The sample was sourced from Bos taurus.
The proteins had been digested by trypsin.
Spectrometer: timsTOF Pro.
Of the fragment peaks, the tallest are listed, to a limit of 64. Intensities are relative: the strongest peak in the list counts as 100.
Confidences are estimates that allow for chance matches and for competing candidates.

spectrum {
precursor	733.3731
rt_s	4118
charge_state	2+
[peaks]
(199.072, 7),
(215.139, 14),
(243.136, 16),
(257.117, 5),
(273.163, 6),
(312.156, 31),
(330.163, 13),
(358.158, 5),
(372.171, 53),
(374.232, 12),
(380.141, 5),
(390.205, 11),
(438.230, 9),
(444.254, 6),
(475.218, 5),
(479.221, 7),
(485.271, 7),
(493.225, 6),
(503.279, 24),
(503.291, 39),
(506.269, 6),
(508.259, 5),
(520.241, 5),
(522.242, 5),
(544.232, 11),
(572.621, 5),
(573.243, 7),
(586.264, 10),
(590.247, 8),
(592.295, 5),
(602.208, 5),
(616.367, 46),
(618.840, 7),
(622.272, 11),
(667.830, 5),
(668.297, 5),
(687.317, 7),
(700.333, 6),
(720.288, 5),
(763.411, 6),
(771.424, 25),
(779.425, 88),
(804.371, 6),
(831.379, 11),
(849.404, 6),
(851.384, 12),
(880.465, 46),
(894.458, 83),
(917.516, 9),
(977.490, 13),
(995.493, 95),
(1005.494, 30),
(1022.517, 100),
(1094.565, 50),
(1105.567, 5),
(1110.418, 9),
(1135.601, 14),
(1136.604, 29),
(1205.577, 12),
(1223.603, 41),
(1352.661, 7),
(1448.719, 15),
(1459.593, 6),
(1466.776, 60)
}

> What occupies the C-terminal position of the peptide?
Lysine, written K.

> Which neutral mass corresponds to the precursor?
Result 1464.732 Da; calc: (m/z − 1.00728) × 2.

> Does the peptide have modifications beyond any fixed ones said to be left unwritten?
No, none.

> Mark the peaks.
y3 at 374.232, y4 at 503.279, y5 at 616.367, y6 at 779.425, y7 at 880.465, y8 at 995.493, y9 at 1094.565, y10 at 1223.603, y11 at 1352.661, b2 at 243.136, b3 at 372.171, b5 at 586.264, b6 at 687.317, y4-H2O at 485.271, y8-H2O at 977.490, y10-H2O at 1205.577, y11-H2O++ at 667.830, a2 at 215.139, EEV internal at 358.158, DTY internal at 380.141, DTYL internal at 493.225

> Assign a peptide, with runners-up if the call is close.
LEEVDTYLENLK
ID confidence: near certain, 99%

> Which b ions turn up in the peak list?
b2, b3, b5 and b6.

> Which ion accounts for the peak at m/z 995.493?
The annotation at m/z 995.493 is y8, which stands for the last 8 residues (DTYLENLK), charge 1+.